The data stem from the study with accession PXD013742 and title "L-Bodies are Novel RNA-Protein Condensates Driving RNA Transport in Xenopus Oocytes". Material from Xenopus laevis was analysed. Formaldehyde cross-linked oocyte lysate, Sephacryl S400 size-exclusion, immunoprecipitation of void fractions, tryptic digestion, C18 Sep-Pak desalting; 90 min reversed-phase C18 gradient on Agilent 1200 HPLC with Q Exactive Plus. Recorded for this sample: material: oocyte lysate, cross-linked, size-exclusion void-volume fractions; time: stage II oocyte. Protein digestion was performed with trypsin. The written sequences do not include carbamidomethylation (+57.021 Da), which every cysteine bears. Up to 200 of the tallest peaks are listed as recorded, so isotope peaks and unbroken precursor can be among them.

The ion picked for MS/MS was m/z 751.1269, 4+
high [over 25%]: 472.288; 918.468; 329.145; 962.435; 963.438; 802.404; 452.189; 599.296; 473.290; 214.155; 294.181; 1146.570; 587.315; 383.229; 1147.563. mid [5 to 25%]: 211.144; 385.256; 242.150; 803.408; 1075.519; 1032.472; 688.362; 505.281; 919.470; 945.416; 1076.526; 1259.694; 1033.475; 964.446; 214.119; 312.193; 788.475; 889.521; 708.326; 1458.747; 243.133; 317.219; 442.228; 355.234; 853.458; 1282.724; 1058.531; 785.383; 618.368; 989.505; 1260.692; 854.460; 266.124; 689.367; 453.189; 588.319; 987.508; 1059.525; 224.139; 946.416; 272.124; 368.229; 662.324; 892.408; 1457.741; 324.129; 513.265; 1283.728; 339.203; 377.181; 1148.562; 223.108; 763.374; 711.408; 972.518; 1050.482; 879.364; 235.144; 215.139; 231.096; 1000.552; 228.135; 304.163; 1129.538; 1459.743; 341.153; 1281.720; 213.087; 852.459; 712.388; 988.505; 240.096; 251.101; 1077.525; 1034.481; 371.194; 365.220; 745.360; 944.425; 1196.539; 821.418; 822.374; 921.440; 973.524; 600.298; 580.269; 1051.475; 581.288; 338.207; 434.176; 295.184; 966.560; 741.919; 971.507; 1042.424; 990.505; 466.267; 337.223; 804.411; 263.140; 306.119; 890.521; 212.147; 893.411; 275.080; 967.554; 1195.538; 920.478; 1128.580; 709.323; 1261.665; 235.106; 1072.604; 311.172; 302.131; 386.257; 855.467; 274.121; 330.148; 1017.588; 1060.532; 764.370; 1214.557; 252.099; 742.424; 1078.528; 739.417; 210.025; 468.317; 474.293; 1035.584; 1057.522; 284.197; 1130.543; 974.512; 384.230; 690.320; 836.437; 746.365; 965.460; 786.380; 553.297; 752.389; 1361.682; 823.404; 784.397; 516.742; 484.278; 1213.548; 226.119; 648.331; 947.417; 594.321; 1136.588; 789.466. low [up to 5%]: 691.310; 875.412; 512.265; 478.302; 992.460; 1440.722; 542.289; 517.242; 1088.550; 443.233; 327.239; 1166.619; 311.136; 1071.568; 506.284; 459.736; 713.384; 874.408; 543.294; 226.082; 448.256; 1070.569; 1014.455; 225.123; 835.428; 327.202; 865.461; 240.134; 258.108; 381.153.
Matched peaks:
304.16 y2 +ER
580.27 y4 +FE
708.33 y5 +Q
821.42 y6 +I
918.47 y7 +P
459.74 y7^2+
989.51 y8 +A
1136.59 y9 +F
242.15 b3 +LAG
355.23 b4 +L
484.28 b5 +E
711.41 b7 +QV
690.32 y5-18
691.31 y5-17
971.51 y8-18
1032.47 y18-17^2+
224.14 b3-18
337.22 b4-18
466.27 b5-18
594.32 b6-18
214.16 a3
327.24 a4
919.47 y7 isotope
920.48 y7 2nd isotope
990.51 y8 isotope
Candidate: LAGLEQVIPSHGQNSGNYFAPIQFEER
Reliability: 90%
Modifications: none
Precursor mass error: +1.8 ppm
Intensity explained: 14%
Cleavages seen: 11 of 26
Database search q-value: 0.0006
Precursor neutral mass: 3000.478 Da
Order not fixed by the main ion series: L1-G3, Q6-V7, I8-Y18, F24-E25, E26-R27